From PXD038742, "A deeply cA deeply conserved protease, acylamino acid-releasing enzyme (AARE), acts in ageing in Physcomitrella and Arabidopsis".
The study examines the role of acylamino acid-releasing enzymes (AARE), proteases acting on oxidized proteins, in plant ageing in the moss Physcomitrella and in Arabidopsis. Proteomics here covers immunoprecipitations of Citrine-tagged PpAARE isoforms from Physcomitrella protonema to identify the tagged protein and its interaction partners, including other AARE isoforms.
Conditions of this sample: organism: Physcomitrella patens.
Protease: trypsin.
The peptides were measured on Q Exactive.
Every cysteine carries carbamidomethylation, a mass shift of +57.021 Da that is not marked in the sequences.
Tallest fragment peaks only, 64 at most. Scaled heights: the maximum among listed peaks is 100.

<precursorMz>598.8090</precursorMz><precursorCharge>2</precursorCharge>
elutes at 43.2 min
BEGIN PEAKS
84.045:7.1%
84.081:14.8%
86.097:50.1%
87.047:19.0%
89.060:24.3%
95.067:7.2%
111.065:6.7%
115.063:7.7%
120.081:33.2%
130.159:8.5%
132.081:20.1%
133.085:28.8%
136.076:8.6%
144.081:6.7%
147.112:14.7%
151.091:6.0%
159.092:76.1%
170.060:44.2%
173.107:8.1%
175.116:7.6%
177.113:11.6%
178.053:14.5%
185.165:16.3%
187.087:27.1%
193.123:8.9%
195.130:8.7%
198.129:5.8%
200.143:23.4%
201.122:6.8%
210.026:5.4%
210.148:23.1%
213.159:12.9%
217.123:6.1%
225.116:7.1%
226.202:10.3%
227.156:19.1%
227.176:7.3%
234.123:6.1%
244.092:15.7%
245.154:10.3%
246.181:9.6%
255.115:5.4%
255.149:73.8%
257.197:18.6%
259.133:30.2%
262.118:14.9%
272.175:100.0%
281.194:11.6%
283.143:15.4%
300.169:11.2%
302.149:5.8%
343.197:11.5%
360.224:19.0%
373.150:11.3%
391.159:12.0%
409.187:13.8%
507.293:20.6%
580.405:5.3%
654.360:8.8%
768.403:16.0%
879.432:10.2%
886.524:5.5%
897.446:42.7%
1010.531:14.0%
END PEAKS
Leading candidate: WIENFFNVK (prob. 99%)
Formula: C59H81N13O14
Bond coverage: 8 of 8
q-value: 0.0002
Residues whose order the peaks leave open: none
What each peak is: 272.175 a2; 159.092 imm W; 86.097 imm L/I; 897.446 y7; 120.081 imm F; 507.293 y4; 360.224 y3; 768.403 y6; 84.081 imm K-NH3; 147.112 y1; 1010.531 y8; 409.187 internal NFF; 391.159 internal ENF; 343.197 y3-NH3; 373.150 internal ENF-H2O; 300.169 b2; 879.432 y7-H2O; 246.181 y2; 654.360 y5; 84.045 imm E-H2O